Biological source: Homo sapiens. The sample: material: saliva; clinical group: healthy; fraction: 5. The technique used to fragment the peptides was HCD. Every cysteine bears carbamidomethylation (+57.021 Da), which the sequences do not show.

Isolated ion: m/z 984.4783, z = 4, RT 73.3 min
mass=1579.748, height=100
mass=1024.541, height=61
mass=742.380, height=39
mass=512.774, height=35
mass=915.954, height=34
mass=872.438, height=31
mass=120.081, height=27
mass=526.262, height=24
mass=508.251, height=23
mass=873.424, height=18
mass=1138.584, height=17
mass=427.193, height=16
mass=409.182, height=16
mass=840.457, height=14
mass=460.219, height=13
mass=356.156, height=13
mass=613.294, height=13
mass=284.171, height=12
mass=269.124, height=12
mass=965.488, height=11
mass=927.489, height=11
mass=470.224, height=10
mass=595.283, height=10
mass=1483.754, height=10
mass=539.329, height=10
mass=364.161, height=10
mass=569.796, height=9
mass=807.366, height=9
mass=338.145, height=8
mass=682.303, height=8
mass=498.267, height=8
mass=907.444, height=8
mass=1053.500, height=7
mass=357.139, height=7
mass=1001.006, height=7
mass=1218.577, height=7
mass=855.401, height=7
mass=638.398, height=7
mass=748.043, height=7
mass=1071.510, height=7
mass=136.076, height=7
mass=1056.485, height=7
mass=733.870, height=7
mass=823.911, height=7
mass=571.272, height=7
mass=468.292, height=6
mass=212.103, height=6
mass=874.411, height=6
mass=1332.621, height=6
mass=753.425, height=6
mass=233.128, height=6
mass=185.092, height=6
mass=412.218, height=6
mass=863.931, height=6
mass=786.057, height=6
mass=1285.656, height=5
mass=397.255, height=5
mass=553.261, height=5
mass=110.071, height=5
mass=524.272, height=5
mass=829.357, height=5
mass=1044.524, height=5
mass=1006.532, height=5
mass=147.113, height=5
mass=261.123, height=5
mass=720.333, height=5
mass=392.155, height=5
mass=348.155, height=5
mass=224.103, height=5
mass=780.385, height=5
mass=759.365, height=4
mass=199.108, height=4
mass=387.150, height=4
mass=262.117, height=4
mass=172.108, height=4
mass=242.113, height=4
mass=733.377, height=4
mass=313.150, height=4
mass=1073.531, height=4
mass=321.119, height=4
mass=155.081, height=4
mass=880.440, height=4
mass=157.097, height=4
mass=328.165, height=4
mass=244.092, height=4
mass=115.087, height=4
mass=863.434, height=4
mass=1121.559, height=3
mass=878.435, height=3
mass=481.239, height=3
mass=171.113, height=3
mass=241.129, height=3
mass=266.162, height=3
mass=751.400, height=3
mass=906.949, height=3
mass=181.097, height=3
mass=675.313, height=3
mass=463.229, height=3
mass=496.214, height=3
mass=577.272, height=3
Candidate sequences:
#1 (+43.01)-EEQEYVQTVKSSKGGPGSAVSPYPTFNPSSDVAALHK - fairly confident, 95%
PTMs: carbamylation on the N-terminus
Matched intensity: 66%
Backbone bonds with an ion: 21 of 36
Source protein: Annexin A1 (ANXA1, P04083)
Taxon: Homo sapiens
Observed mass: 3933.884 Da
Order not fixed by the main ion series: E1-K13, P16-G17, P24-T25
Peaks accounted for: 110.071 imm. H; 120.081 imm. F; 136.076 imm. Y; 147.113 y1; 155.081 int(GP); 157.097 int(SP-CO); 171.113 int(AV); 181.097 int(PT-H2O); 185.092 int(SP); 199.108 int(PT); 212.103 int(NP); 224.103 int(PGS-H2O); 233.128 int(PY-CO); 242.113 int(PGS); 261.123 int(PY); 262.117 int(FN); 266.162 y2-H2O; 269.124 int(GGPG); 284.171 y2; 313.150 int(PGSA); 348.155 int(SPY); 387.150 int(EQE); 397.255 y3; 412.218 y8-NH3 2+; 460.219 int(PTFN); 468.292 y4; 512.774 y10 2+; 539.329 y5; 569.796 y11 2+; 638.398 y6; 720.333 int(PYPTFN); 733.377 y14-H2O 2+; 733.870 y14-NH3 2+; 742.380 y14 2+; 748.043 y22 3+; 753.425 y7; 786.057 y24 3+; 823.911 y15 2+; 840.457 y8; 863.434 y16-H2O 2+; 863.931 y16-NH3 2+; 872.438 y16 2+; 906.949 y17-H2O 2+; 907.444 y17-NH3 2+; 915.954 y17 2+; 927.489 y9; 965.488 y18 2+; 1001.006 y19 2+; 1006.532 y10-H2O; 1024.541 y10; 1044.524 y20 2+; 1121.559 y22 2+; 1138.584 y11; 1285.656 y12; 1483.754 y14; 1579.748 b13